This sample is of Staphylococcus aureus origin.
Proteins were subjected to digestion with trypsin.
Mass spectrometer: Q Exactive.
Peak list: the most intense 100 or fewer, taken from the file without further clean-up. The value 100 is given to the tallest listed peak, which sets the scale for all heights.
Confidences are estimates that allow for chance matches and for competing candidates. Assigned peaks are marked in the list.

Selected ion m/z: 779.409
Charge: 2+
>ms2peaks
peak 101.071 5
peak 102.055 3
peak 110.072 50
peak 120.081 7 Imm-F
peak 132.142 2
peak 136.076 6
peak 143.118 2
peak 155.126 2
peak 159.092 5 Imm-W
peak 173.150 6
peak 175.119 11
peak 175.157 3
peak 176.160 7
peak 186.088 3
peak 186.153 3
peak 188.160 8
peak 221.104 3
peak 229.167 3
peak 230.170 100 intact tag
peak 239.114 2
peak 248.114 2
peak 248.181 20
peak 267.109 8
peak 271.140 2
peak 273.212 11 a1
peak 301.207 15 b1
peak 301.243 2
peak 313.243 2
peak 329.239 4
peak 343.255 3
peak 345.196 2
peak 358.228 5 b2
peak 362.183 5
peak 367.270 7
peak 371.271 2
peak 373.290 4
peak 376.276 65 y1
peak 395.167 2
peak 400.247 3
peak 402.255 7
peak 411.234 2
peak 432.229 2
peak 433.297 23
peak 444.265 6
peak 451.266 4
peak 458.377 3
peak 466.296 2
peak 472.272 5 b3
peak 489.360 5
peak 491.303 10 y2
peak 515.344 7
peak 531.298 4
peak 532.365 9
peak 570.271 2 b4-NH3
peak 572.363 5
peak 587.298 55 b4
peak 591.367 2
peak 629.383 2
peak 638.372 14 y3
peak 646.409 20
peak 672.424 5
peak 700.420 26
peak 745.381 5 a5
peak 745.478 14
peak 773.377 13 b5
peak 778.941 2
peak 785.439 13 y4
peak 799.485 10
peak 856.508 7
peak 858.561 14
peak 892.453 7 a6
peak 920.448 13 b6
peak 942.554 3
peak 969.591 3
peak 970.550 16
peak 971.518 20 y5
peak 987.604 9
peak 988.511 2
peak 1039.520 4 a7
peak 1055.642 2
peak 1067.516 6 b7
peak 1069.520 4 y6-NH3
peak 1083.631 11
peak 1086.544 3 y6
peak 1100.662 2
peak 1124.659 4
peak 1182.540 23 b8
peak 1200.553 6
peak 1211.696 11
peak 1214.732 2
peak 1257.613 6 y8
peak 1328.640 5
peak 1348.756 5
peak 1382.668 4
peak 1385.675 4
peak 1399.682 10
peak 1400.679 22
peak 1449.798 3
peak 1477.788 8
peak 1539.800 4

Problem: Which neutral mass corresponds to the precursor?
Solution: Result 1556.803 Da; calc: (m/z − 1.00728) × 2.

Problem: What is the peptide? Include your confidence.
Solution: [TMT6plex]-AGNDWFFDK[TMT6plex], 99%